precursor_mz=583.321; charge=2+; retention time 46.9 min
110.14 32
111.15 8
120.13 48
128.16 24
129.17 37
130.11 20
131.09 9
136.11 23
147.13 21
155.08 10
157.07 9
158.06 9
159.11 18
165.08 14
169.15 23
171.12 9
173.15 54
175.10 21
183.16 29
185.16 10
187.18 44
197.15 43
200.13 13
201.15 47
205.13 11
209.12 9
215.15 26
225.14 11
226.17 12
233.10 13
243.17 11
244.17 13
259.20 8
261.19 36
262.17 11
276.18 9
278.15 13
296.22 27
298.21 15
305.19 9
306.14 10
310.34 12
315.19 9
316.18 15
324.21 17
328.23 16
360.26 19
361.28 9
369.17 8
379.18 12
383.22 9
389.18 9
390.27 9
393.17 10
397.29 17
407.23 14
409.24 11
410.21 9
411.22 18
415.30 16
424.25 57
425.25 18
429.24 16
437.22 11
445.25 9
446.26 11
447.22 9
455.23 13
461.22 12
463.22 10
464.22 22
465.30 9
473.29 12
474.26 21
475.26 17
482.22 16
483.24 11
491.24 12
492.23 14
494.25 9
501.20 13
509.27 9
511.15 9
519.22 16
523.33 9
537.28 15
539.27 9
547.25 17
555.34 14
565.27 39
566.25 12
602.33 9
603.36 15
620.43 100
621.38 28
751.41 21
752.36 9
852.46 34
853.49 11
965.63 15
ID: VTITMPVYNK [0.99]
Mods: none
Chemical formula: C53H88N12O15S
Intensity explained: 37%
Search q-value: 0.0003
Organism: Trypanosoma brucei
Observed mass: 1164.627 Da
Interpreted peaks:
m/z 620.43: y5
m/z 424.25: y3
m/z 173.15: a2
m/z 201.15: b2
m/z 129.17: y1-H2O
m/z 261.19: y2
m/z 852.46: y7
m/z 183.16: b2-H2O
m/z 621.38: y5 isotope
m/z 296.22: b3-H2O
m/z 136.11: Imm-Y
m/z 751.41: y6
m/z 147.13: y1
m/z 425.25: y3 isotope
m/z 397.29: b4-H2O
m/z 415.30: b4
m/z 603.36: y5-NH3
m/z 965.63: y8
m/z 407.23: y3-NH3
m/z 244.17: y2-NH3
m/z 853.49: y7 isotope
m/z 243.17: y2-H2O
m/z 523.33: y4
m/z 752.36: y6 isotope

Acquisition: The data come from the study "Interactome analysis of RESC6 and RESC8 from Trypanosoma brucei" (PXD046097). The sample was taken from Trypanosoma brucei. Proteins were cut into peptides with trypsin. Note that the data were acquired on Orbitrap Fusion Lumos with HCD fragmentation. Low-resolution MS/MS; allow 0.5 m/z on fragment masses.